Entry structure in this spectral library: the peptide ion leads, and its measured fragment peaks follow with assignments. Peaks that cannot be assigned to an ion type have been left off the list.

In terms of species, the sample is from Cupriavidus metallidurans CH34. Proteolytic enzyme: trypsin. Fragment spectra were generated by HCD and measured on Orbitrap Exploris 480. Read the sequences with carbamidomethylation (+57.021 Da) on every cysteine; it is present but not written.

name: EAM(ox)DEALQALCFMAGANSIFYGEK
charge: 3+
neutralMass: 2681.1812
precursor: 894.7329
m_z: [1287.608, 1156.566, 1139.549, 1085.515, 975.406, 886.364, 843.423, 776.326, 756.391, 663.224, 645.216, 643.309, 574.183, 496.243, 479.209, 333.177, 330.112, 260.108, 201.087]
i: [30, 70, 18, 100, 43, 18, 36, 17, 23, 24, 21, 75, 22, 47, 19, 36, 19, 22, 19]
label: ["y12", "y11", "y11-NH3", "y10", "b9", "b8-H2O", "y7", "b7", "y6", "b6", "b6-H2O", "y5", "b5-H2O", "y4", "y4-NH3", "y3", "b3-H2O", "internal MAG", "b2"]
Match probability: 99%